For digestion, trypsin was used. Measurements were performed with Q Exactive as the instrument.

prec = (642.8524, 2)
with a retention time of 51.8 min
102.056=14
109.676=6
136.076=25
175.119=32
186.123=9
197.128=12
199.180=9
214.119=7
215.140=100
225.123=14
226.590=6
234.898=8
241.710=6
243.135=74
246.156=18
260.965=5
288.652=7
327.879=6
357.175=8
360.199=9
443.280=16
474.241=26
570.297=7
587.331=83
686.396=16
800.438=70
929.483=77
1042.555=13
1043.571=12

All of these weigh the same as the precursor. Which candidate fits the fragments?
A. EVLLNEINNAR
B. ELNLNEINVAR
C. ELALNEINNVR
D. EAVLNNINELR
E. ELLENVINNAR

E fits best. Matches (b and y ions) = 5 for A, 5 for B, 3 for C, 1 for D and 10 for E.

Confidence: confident
Matched peaks: 102.056 [a1+] | 175.119 [y1+] | 186.123 [internal NV-CO] | 214.119 [internal NV] | 215.140 [a2+] | 225.123 [b2-H2O+] | 243.135 [b2+] | 246.156 [y2+] | 357.175 [internal LEN] | 360.199 [y3+] | 474.241 [y4+] | 570.297 [y5-NH3+] | 587.331 [y5+] | 686.396 [y6+] | 800.438 [y7+] | 929.483 [y8+] | 1042.555 [y9+]